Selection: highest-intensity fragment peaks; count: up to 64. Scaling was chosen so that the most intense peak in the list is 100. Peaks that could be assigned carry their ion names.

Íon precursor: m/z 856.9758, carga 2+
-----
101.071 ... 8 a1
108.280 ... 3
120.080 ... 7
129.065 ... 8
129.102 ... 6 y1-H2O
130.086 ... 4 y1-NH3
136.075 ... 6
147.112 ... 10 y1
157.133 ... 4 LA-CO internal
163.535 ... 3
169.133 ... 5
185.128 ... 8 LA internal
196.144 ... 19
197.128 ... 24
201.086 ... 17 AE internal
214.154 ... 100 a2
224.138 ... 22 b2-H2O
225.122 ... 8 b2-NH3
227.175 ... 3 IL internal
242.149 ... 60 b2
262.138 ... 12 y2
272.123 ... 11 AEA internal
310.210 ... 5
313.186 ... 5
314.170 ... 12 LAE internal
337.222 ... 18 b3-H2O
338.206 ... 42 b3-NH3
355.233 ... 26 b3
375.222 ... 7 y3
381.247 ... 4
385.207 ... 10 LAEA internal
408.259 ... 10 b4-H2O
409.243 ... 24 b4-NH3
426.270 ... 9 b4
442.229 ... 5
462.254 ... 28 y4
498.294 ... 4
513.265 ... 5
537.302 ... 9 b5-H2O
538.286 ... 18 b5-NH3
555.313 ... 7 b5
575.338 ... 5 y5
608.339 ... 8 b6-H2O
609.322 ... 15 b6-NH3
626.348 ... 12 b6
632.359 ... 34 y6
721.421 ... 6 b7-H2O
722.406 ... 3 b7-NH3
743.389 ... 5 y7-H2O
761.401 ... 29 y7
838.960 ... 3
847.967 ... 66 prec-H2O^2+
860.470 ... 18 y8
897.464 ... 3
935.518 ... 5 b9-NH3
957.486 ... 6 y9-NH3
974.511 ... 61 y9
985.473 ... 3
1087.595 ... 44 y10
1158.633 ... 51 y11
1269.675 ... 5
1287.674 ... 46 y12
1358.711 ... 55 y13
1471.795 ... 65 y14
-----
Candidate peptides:
1. QILAEAINVEGLSLDK - 99%
Modified residues: none
Molecular formula: C75H129N19O26
Theoretical neutral mass: 1711.9356 Da
Matched intensity: 90%
Backbone bonds with an ion: 14 of 15
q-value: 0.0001
Residues the ladder does not order: Q1-I2

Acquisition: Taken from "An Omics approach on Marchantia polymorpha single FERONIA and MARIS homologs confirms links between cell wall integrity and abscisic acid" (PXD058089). Origin (species): Marchantia polymorpha. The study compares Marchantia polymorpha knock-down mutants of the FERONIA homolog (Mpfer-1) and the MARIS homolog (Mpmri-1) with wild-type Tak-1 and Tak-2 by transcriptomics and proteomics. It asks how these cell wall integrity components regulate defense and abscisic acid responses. Experimental condition: run type: fraction series; material: thallus with rhizoids; pooled conditions: Tak-1, Tak-2, Mpfer-1, Mpmri-1; extract: strong cation exchange fractionation; fraction: SCX fraction 5. Proteins were digested with trypsin. Precursors were fragmented using HCD; instrument: Q Exactive Plus.